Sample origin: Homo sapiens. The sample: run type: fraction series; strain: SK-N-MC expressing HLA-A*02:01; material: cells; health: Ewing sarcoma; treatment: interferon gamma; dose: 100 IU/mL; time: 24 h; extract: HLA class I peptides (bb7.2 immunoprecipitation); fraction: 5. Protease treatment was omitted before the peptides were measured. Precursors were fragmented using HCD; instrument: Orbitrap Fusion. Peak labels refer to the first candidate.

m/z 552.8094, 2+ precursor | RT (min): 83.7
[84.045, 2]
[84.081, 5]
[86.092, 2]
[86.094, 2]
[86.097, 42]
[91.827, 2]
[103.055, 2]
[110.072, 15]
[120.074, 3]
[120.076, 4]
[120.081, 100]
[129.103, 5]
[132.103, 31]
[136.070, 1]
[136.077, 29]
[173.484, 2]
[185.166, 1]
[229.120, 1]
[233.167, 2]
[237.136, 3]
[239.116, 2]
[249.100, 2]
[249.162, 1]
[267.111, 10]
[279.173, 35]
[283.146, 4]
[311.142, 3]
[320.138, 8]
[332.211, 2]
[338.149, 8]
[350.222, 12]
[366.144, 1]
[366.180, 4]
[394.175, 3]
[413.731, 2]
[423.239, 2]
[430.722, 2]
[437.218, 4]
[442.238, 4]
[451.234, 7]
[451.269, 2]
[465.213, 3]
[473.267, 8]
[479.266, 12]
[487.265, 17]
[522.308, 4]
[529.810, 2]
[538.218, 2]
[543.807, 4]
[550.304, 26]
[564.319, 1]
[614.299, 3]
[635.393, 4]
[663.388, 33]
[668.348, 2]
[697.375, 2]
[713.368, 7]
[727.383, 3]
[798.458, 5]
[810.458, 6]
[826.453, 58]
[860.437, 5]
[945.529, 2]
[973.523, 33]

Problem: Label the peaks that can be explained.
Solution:
- 132.103: y1 +L
- 279.173: y2 +F
- 442.238: y3 +Y
- 350.222: b3 +IVH
- 479.266: b4 +E
- 550.304: b5 +A
- 663.388: b6 +L
- 826.453: b7 +Y
- 413.731: b7(2+)
- 973.523: b8 +F
- 487.265: b8(2+)
- 332.211: b3-18
- 185.166: a2
- 451.269: a4
- 522.308: a5
- 635.393: a6
- 798.458: a7
- 945.529: a8
- 543.807: parent-18(2+)
- 237.136: int. VH
- 239.116: int. HE-28
- 249.100: int. HE-18
- 267.111: int. HE
- 283.146: int. YF-28
- 311.142: int. YF
- 320.138: int. HEA-18
- 338.149: int. HEA
- 366.180: int. VHE
- 437.218: int. VHEA
- 451.234: int. HEAL
- 84.045: imm E-18
- 86.097: imm L/I
- 110.072: imm H
- 120.081: imm F
- 136.077: imm Y

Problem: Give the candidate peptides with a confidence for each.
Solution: IVHEALYFL - 0.99

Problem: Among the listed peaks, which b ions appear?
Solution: b3, b4, b5, b6, b7 and b8.

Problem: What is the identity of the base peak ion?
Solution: Assignment for m/z 120.081: imm F, i.e. the immonium ion of phenylalanine.